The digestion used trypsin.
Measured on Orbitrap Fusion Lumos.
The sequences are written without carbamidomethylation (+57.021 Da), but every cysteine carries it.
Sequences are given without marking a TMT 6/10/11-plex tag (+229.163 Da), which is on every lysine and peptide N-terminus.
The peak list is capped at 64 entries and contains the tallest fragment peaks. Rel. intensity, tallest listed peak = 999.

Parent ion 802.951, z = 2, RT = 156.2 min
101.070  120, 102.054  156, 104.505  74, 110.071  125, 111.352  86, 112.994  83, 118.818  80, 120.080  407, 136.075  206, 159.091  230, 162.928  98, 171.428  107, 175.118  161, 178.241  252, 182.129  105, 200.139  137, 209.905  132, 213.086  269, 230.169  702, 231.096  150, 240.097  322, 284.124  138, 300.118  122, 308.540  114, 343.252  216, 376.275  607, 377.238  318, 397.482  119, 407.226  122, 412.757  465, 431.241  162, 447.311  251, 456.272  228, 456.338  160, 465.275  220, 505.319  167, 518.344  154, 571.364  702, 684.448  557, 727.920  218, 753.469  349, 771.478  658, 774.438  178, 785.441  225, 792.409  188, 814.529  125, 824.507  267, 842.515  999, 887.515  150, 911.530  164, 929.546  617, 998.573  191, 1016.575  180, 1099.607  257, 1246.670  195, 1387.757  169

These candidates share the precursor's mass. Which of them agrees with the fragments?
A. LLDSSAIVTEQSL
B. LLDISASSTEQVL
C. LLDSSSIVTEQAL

Candidate B: LLDISASSTEQVL.

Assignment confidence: confident
Fragment ions:
| m/z | ion |
|---|---|
| 101.070 | imm Q |
| 102.054 | imm E |
| 230.169 | intact tag |
| 343.252 | b1 |
| 456.338 | b2 |
| 571.364 | b3 |
| 684.448 | b4 |
| 753.469 | b5-H2O |
| 771.478 | b5 |
| 824.507 | b6-H2O |
| 842.515 | b6 |
| 911.530 | b7-H2O |
| 929.546 | b7 |
| 998.573 | b8-H2O |
| 1016.575 | b8 |
| 1099.607 | b9-H2O |
| 1246.670 | b10 |